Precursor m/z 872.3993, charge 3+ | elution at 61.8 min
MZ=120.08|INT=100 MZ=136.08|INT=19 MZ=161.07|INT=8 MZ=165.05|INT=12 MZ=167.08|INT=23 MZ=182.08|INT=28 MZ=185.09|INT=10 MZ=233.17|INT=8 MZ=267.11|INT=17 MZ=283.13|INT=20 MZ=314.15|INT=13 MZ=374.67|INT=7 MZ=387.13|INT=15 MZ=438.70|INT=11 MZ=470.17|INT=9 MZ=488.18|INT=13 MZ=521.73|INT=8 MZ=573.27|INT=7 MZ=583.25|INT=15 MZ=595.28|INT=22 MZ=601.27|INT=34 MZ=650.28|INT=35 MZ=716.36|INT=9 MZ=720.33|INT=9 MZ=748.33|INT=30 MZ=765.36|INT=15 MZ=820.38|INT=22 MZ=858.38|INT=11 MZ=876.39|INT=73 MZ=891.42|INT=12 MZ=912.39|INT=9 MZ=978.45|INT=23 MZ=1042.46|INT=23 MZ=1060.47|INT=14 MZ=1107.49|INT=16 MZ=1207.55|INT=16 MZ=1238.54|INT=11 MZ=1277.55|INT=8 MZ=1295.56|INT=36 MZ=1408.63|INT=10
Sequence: C(cam)PETLFQPSFIGMESAGIHETTY (0.99)
Modified residues: carbamidomethylation on C1
Precursor mass error: +1.6 ppm
Intensity explained: 84%
Neutral mass: 2614.176 Da
Cleavage: one end was not made by the enzyme
Order taken from the database: C1-E3, P8-S9, G17-I18, H19-T21
Peak labels:
MZ=120.08|INT=100[imm(F)] MZ=136.08|INT=19[imm(Y)] MZ=161.07|INT=8[unassigned] MZ=165.05|INT=12[unassigned] MZ=167.08|INT=23[internal PS-H2O] MZ=182.08|INT=28[y1+] MZ=185.09|INT=10[internal PS] MZ=233.17|INT=8[unassigned] MZ=267.11|INT=17[internal HE] MZ=283.13|INT=20[y2+] MZ=314.15|INT=13[unassigned] MZ=374.67|INT=7[unassigned] MZ=387.13|INT=15[b3+] MZ=438.70|INT=11[unassigned] MZ=470.17|INT=9[b4-H2O+] MZ=488.18|INT=13[b4+] MZ=521.73|INT=8[unassigned] MZ=573.27|INT=7[a5+] MZ=583.25|INT=15[b5-H2O+] MZ=595.28|INT=22[unassigned] MZ=601.27|INT=34[b5+] MZ=650.28|INT=35[y5+] MZ=716.36|INT=9[internal PETLFQ] MZ=720.33|INT=9[unassigned] MZ=748.33|INT=30[b6+] MZ=765.36|INT=15[unassigned] MZ=820.38|INT=22[y7+] MZ=858.38|INT=11[b7-H2O+] MZ=876.39|INT=73[b7+] MZ=891.42|INT=12[y8+] MZ=912.39|INT=9[unassigned] MZ=978.45|INT=23[y9+] MZ=1042.46|INT=23[b9-H2O+] MZ=1060.47|INT=14[b9+] MZ=1107.49|INT=16[y10+] MZ=1207.55|INT=16[b10+] MZ=1238.54|INT=11[y11+] MZ=1277.55|INT=8[y12-H2O+] MZ=1295.56|INT=36[y12+] MZ=1408.63|INT=10[y13+]

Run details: Sample details: organism: Turritopsis sp; material: cyst; treatment: mechanical injury. The digest was prepared with trypsin. Setup: LTQ Orbitrap, HCD.